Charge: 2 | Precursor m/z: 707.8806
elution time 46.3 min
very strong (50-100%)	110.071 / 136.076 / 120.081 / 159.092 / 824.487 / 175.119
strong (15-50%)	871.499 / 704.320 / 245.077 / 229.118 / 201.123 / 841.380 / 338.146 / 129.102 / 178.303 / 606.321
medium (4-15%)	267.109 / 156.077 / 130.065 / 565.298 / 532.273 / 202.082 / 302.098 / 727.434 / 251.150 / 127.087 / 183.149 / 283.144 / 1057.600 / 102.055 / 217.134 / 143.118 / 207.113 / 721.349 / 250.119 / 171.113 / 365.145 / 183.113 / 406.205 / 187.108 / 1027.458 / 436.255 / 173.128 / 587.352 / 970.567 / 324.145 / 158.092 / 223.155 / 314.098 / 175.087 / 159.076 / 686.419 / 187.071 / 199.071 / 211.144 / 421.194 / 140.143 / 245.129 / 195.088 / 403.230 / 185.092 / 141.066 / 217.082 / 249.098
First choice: LDESVGQVVEALR
Assignment confidence: near certain, 99%
Also possible: none in contention
Modifications: none; Elemental formula: C60H103N17O22; Calculated monoisotopic mass: 1413.7464 Da; Precursor error: +0.2 ppm; Source protein: Sulfatase N-terminal domain-containing protein (O3P69_000844, A0AAW0USB5); Protein positions: 280-292; Organism: Scylla paramamosain
Interpreted peaks:
immonium E 102.055
y(1)-NH3 158.092
y(1) 175.119
a(2) 201.123
b(2) 229.118
y(8)++ 436.255
y(5) 587.352
y(6) 686.419
y(8) 871.499
y(9) 970.567
y(10) 1057.600

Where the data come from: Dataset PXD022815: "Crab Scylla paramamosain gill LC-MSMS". Species: Scylla paramamosain. Digest: trypsin. Acquisition: HCD on Orbitrap Fusion Lumos.